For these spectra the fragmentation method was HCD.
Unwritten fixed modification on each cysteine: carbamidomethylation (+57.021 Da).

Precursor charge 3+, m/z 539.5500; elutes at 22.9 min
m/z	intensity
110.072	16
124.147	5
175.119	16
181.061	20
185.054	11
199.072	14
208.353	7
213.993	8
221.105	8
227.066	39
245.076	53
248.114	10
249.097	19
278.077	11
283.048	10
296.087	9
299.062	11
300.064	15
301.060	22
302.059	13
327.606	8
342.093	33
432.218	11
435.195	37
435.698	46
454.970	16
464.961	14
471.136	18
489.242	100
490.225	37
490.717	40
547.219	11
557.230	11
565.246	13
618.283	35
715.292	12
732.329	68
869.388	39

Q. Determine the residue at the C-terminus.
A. R = arginine.

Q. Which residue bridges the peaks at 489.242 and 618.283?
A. Here the gap is 129.041, a match for glutamate (E) with its residue mass of 129.043.

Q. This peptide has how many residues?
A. It contains 13 residues.

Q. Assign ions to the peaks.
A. 175.119: y1 +R; 432.218: y3 +QE; 489.242: y4 +G; 618.283: y5 +E; 732.329: y6 +N; 869.388: y7 +H; 435.195: y7 2+; 245.076: b2 +ED; 715.292: y6-NH3; 490.225: y8-H2O 2+; 490.717: y8-NH3 2+; 227.066: b2-H2O; 342.093: b3-H2O; 471.136: b4-H2O; 110.072: Imm-H

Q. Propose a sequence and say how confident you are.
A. EDDEMQHNEGQER, probability 90%

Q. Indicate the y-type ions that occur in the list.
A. y1, y3, y4, y5, y6 and y7.

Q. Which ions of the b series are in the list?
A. b2.

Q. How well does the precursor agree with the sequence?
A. Calculated m/z: 539.5462; error: +7.0 ppm.

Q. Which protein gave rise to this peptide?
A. Carboxypeptidase A4 (CPA4, Q9UI42), residues 101 to 113.